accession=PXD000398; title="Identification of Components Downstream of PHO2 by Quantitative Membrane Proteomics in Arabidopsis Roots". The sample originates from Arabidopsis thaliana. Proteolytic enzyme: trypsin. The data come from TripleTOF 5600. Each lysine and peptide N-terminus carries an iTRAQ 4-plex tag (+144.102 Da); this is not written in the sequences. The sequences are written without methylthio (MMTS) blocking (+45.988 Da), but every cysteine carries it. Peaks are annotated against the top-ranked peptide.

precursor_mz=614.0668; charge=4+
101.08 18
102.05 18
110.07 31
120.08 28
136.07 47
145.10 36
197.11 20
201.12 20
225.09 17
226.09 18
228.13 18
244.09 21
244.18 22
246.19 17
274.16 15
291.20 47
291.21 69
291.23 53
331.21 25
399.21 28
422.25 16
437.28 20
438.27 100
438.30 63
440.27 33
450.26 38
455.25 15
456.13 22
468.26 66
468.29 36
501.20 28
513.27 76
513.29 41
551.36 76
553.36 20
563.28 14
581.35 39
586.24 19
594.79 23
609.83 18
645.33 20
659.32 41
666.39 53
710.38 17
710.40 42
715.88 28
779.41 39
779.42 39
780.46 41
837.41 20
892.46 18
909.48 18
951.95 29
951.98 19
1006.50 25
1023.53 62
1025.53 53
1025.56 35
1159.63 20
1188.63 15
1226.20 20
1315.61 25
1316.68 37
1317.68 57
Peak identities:
291.21 y1
551.36 y3
666.39 y4
909.48 y6
1023.53 y7
244.18 b1
331.21 b2
468.26 b3
581.35 b4
710.40 b5
399.21 b6++
1025.53 b8
513.27 b8++
594.79 b9++
659.32 b10++
715.88 b11++
837.41 b13++
951.95 b15++
892.46 y6-NH3
1006.50 y7-NH3
450.26 b3-H2O
779.42 b6-H2O
440.27 a3
225.09 internal SH
120.08 immonium F
Top hit: VSHIESLDYEINENDLFK
Conf.: 0.99
PTMs: only the fixed ones | Elemental formula: C104[13C]6H169N25[15N]2O36 | Error: +0.6 ppm | Intensity explained: 46% | Bonds covered: 15 of 17 | Order taken from the database: L7-D8, L16-F17